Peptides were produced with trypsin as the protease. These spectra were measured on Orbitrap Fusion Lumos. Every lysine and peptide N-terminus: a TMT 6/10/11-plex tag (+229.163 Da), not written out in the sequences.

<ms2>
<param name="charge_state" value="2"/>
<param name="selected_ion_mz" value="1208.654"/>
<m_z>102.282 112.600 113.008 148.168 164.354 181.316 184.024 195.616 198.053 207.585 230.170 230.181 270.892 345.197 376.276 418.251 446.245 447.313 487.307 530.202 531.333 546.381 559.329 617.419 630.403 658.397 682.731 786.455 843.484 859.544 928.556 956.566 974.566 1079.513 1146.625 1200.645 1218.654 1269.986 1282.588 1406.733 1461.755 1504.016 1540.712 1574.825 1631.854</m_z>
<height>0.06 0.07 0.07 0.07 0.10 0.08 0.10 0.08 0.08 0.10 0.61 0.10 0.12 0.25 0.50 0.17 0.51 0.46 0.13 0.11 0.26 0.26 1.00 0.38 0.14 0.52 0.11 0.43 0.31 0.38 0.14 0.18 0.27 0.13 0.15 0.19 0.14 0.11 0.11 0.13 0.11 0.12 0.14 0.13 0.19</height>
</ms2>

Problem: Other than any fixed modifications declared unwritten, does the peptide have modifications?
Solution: Negative.

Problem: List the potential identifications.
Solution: DTLVQGLNEAGDDLEAVAK (firm)

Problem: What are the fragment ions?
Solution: 230.170 intact tag, 345.197 b1, 376.276 y1, 418.251 a2, 446.245 b2, 447.313 y2, 531.333 a3, 546.381 y3, 559.329 b3, 617.419 y4, 630.403 a4, 658.397 b4, 786.455 b5, 843.484 b6, 859.544 y6, 956.566 b7, 974.566 y7, 1146.625 y9

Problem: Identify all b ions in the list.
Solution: b1, b2, b3, b4, b5, b6 and b7.